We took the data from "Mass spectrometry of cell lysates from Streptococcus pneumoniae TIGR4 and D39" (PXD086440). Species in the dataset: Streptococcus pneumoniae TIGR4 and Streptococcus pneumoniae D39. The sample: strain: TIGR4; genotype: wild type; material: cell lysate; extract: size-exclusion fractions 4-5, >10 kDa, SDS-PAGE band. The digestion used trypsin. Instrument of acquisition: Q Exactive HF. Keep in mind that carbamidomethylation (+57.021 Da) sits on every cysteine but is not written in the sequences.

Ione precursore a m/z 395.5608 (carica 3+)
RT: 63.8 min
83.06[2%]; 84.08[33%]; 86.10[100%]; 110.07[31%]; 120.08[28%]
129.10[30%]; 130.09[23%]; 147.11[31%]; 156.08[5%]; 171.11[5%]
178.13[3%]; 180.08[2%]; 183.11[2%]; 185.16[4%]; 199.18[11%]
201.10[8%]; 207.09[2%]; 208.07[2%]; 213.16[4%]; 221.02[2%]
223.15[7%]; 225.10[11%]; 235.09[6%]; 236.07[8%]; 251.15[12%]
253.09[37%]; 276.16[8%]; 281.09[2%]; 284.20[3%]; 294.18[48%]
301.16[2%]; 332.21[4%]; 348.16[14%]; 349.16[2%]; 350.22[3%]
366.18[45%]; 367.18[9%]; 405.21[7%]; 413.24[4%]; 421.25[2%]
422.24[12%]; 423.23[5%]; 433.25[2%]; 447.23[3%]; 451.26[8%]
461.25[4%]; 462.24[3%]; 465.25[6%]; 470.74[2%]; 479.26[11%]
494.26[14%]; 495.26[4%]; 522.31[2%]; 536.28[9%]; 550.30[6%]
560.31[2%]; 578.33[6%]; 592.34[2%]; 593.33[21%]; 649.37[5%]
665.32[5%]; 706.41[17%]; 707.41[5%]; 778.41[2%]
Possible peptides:
- IIDHLVAEFK, probability 99%
Modified residues: none
Calculated monoisotopic mass: 1183.6601 Da
Explained intensity: 67%
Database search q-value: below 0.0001
Protein match: Chaperone protein DnaK (dnaK, Q04LY0)
Position in protein: 206-215
Precursor neutral mass: 1183.661 Da
Peak identities:
83.06[2%] (unassigned); 84.08[33%] (unassigned); 86.10[100%] (immonium L/I); 110.07[31%] (immonium H); 120.08[28%] (immonium F)
129.10[30%] (y1-H2O); 130.09[23%] (unassigned); 147.11[31%] (y1); 156.08[5%] (unassigned); 171.11[5%] (int VA)
178.13[3%] (unassigned); 180.08[2%] (unassigned); 183.11[2%] (unassigned); 185.16[4%] (int LV-CO); 199.18[11%] (a2)
201.10[8%] (unassigned); 207.09[2%] (unassigned); 208.07[2%] (unassigned); 213.16[4%] (int LV); 221.02[2%] (unassigned)
223.15[7%] (int HL-CO); 225.10[11%] (int DH-CO); 235.09[6%] (unassigned); 236.07[8%] (unassigned); 251.15[12%] (int HL)
253.09[37%] (int DH); 276.16[8%] (unassigned); 281.09[2%] (unassigned); 284.20[3%] (int LVA); 294.18[48%] (y2)
301.16[2%] (unassigned); 332.21[4%] (unassigned); 348.16[14%] (unassigned); 349.16[2%] (unassigned); 350.22[3%] (int HLV)
366.18[45%] (unassigned); 367.18[9%] (unassigned); 405.21[7%] (y3-H2O); 413.24[4%] (y7-H2O++); 421.25[2%] (int HLVA)
422.24[12%] (y7++); 423.23[5%] (y3); 433.25[2%] (unassigned); 447.23[3%] (unassigned); 451.26[8%] (a4)
461.25[4%] (b4-H2O); 462.24[3%] (unassigned); 465.25[6%] (int DHLV); 470.74[2%] (y8-H2O++); 479.26[11%] (b4)
494.26[14%] (y4); 495.26[4%] (unassigned); 522.31[2%] (unassigned); 536.28[9%] (unassigned); 550.30[6%] (unassigned)
560.31[2%] (unassigned); 578.33[6%] (unassigned); 592.34[2%] (b5); 593.33[21%] (y5); 649.37[5%] (unassigned)
665.32[5%] (unassigned); 706.41[17%] (y6); 707.41[5%] (unassigned); 778.41[2%] (unassigned)